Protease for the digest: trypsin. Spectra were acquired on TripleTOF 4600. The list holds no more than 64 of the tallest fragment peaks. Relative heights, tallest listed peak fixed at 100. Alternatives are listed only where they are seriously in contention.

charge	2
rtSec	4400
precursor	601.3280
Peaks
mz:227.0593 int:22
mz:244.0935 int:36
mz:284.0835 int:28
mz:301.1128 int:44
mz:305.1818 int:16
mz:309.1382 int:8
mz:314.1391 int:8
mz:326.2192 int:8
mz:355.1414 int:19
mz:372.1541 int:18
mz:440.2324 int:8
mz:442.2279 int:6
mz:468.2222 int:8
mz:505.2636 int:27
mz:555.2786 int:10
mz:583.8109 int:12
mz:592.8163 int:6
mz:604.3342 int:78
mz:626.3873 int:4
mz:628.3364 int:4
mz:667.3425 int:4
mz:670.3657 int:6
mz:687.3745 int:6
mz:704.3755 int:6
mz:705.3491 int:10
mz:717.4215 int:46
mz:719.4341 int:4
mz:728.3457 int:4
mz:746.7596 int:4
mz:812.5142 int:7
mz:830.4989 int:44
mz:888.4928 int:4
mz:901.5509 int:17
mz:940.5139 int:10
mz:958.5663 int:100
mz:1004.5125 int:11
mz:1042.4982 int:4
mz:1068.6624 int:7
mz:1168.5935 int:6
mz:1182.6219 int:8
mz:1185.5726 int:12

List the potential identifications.
DQGALIVEASAK
Estimated confidence: near certain, 99%

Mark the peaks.
244.0935 [b(2)], 284.0835 [b(3)-NH3], 301.1128 [b(3)], 305.1818 [y(3)], 372.1541 [b(4)], 505.2636 [y(5)], 592.8163 [p-NH3++], 604.3342 [y(6)], 717.4215 [y(7)], 830.4989 [y(8)], 901.5509 [y(9)], 958.5663 [y(10)]

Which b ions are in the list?
b2, b3 and b4.

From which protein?
Vitellogenin B1 (vtg b1, Q7SZF6), residues 228 to 239; number of other genes with the same peptide: 3.

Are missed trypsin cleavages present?
Missed sites: 0.

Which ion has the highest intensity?
The identity of the m/z 958.5663 peak is y(10): the last 10 residues (GALIVEASAK), charge 1+.